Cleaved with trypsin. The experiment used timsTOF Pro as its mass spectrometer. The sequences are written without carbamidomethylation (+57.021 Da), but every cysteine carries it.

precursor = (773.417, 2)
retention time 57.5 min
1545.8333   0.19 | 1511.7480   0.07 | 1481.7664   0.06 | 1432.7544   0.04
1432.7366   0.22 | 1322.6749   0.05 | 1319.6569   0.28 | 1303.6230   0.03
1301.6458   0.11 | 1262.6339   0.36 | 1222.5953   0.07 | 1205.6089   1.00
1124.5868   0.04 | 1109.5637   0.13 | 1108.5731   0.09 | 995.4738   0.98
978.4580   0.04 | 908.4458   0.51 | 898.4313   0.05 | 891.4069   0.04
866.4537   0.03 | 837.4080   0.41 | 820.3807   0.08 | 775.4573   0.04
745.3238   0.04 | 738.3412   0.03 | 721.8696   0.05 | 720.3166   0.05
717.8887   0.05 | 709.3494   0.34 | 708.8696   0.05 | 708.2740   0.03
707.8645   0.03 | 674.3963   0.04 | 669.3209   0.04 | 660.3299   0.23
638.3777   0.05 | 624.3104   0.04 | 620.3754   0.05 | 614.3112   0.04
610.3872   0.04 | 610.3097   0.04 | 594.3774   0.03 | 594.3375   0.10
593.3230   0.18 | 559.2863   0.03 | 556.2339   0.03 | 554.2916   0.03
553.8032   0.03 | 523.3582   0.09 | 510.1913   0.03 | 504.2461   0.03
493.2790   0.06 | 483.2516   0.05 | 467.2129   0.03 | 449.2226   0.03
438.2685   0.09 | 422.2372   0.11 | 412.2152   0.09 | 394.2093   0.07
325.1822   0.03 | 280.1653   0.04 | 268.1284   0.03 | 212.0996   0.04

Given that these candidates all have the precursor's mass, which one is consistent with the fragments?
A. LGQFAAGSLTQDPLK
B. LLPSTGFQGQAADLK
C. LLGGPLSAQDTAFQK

LLGGPLSAQDTAFQK (C). b and y ions with a match: 1 for A, 4 for B and 14 for C.

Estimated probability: 99%
Annotated peaks: 1205.6089 is y11, 995.4738 is y9, 908.4458 is y8, 837.4080 is y7, 1262.6339 is y12, 709.3494 is y6, 1319.6569 is y13, 660.3299 is y13^2, 1432.7366 is y14, 1301.6458 is y13-H2O, 422.2372 is y3, 438.2685 is b5, 820.3807 is y7-NH3, 493.2790 is y4, 620.3754 is b7-H2O, 638.3777 is b7, 1124.5868 is b12, 891.4069 is y8-NH3, 978.4580 is y9-NH3, 610.3872 is a7, 707.8645 is y14-H2O^2